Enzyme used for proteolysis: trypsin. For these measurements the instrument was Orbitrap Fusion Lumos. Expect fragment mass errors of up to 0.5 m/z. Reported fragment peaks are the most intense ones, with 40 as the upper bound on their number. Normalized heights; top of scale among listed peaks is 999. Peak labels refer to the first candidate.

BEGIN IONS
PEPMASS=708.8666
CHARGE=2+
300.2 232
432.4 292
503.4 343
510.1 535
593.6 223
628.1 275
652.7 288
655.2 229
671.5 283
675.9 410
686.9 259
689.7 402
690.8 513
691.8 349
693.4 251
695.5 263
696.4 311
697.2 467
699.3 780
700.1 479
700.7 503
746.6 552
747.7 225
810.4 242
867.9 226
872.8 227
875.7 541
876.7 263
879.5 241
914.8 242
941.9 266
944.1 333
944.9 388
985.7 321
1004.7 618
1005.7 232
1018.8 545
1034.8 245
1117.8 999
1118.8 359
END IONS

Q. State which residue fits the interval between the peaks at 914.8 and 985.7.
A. The separation is 70.9, consistent with alanine (A) at residue mass 71.0.

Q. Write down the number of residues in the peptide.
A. Peptide length = 12 residues.

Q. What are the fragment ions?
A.
b2 300.2
y4 432.4
y5 503.4
y11 2+ 652.7
b5 671.5
y6 689.7
prec-H2O 2+ 700.1
y7 746.6
y7 13C 747.7
y8 875.7
y8 13C 876.7
b7 914.8
b8 985.7
y9 1004.7
y9 13C 1005.7
y10 1117.8
y10 13C 1118.8

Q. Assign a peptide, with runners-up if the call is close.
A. IWIEEGWAGVTR
How sure: 99%
Also possible: none in contention

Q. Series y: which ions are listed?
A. y4, y5, y6, y7, y8, y9, y10 and y11.

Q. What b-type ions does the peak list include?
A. b2, b5, b7 and b8.

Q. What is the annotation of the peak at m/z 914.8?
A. m/z 914.8 is identified as b7, representing the first 7 residues (IWIEEGW), charge 1+.